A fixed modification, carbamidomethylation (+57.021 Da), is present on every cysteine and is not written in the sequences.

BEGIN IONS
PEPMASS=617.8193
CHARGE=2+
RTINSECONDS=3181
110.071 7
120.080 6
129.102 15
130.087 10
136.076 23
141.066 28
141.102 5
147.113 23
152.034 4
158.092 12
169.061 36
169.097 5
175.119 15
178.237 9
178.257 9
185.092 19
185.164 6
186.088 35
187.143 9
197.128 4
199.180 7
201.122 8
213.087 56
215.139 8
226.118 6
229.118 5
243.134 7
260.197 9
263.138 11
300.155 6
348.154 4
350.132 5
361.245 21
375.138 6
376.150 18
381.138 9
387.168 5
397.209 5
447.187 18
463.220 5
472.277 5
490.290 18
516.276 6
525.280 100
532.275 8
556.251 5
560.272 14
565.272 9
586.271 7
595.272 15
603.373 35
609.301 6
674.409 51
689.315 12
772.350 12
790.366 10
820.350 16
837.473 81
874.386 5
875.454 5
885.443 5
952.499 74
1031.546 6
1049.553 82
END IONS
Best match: ANPDYALETLK (99%)
PTMs: none; Calculated monoisotopic mass: 1233.6241 Da; Matched intensity: 77%; Cleavages seen: 9 of 10; Precursor neutral mass: 1233.624 Da; Residues whose order the peaks leave open: A1-N2
Peak annotations: y1-H2O at 129.102, y1-NH3 at 130.087, Imm-Y at 136.076, y1 at 147.113, a2 at 158.092, b2-NH3 at 169.061, PD-CO internal at 185.092, b2 at 186.088, TL-CO internal at 187.143, TL-H2O internal at 197.128, PD internal at 213.087, TL internal at 215.139, LE internal at 243.134, y2 at 260.197, DYA internal at 350.132, y3 at 361.245, PDY internal at 376.150, b4-NH3 at 381.138, PDYA internal at 447.187, DYAL internal at 463.220, y4-H2O at 472.277, y4 at 490.290, y9-H2O++ at 516.276, y9++ at 525.280, PDYAL internal at 560.272, y5 at 603.373, parent-NH3++ at 609.301, y6 at 674.409, PDYALE internal at 689.315, y7 at 837.473, y8 at 952.499, y9-H2O at 1031.546, y9 at 1049.553

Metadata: The sample under study is from Moorella thermoacetica ATCC 39073. The sample: strain: ATCC 39073. Digestion: trypsin. The instrument was Orbitrap Fusion Lumos, and the fragmentation method was HCD.